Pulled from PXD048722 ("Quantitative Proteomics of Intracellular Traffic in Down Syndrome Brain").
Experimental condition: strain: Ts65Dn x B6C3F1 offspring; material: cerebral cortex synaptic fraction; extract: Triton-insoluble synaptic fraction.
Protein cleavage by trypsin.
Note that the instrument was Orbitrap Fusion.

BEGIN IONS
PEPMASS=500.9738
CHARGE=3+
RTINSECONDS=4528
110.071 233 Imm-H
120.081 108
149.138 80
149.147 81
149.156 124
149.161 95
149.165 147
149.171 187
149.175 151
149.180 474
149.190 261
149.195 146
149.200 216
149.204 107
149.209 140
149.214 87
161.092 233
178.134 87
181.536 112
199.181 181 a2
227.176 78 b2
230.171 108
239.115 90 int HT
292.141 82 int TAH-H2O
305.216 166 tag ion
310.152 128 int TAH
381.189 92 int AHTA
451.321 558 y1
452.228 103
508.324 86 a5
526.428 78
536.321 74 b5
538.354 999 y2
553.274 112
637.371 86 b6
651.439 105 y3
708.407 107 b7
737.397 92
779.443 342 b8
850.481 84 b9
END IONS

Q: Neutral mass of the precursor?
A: It comes to 1499.900 Da, via (m/z − 1.00728) × 3.

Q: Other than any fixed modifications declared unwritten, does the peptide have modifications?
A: Yes, the following: a TMTpro tag on K12.

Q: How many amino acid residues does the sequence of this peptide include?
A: Number of residues: 12.

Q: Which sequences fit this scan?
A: LLTAHTAAALSK[TMTpro] - very high

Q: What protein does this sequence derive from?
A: NADH dehydrogenase (Ubiquinone) flavoprotein 3 (Ndufv3, Q91WP8), residues 67 to 78.